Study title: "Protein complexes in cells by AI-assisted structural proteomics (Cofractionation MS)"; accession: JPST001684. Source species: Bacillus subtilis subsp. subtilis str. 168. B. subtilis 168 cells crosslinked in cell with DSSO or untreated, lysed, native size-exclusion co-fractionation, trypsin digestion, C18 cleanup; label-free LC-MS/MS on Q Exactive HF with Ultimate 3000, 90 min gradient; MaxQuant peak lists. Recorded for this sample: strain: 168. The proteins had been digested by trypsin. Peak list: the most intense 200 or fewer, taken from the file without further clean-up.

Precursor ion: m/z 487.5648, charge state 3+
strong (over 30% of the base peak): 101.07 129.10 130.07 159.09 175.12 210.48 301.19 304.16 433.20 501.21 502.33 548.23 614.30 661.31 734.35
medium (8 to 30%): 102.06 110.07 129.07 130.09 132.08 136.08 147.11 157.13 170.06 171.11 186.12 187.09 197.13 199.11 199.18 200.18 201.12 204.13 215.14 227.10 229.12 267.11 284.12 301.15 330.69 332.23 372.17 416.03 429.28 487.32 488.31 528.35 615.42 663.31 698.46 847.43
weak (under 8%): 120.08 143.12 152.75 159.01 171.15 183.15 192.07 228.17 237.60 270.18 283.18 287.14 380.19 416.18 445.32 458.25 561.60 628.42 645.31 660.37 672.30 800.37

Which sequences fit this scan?
AYHEIWLDEER
Posterior probability: 99%

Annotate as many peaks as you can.
175.12: y1, 304.16: y2, 433.20: y3, 548.23: y4, 661.31: y5, 372.17: b3, 501.21: b4, 614.30: b5, 800.37: b6, 287.14: y2-NH3, 416.18: y3-NH3, 380.19: internal HEI, 102.06: imm. E, 110.07: imm. H, 136.08: imm. Y, 159.09: imm. W

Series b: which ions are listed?
b3, b4, b5 and b6.

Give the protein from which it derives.
Sulfite reductase [NADPH] hemoprotein beta-component (cysI, O32213), residues 184 to 194.